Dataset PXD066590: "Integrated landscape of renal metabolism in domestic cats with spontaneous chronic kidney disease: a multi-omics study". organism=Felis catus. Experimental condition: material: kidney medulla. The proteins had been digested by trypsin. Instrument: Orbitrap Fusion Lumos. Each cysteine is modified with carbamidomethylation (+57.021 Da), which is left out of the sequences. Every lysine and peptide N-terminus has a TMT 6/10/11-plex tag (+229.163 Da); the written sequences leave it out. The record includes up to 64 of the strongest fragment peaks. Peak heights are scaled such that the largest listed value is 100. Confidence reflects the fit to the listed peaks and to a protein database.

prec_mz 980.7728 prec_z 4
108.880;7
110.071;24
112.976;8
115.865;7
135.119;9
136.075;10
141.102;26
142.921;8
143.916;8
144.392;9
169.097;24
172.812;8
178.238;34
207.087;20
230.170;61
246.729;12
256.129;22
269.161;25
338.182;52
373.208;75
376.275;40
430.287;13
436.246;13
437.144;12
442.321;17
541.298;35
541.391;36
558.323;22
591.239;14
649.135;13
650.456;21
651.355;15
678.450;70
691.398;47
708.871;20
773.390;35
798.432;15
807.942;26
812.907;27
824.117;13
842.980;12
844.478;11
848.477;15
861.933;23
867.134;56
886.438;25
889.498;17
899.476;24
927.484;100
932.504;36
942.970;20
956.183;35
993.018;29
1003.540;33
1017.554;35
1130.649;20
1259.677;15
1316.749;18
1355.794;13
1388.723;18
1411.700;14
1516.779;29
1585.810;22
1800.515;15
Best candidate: VLVHPPQDGEDEPELVQKEPVAAAATAEPAPASV - 90%
Modified residues: only the fixed ones
Intensity explained: 32%
Measured neutral mass: 3919.062 Da
What each peak is: 110.071 = imm. H, 230.170 = cleaved tag, 256.129 = PAS internal, 373.208 = y4, 442.321 = b2, 541.298 = y6, 541.391 = b3, 558.323 = b8(2+), 650.456 = a4, 651.355 = b10(2+), 678.450 = b4, 708.871 = b11(2+), 773.390 = b12(2+), 812.907 = b13-H2O(2+), 886.438 = b14(2+)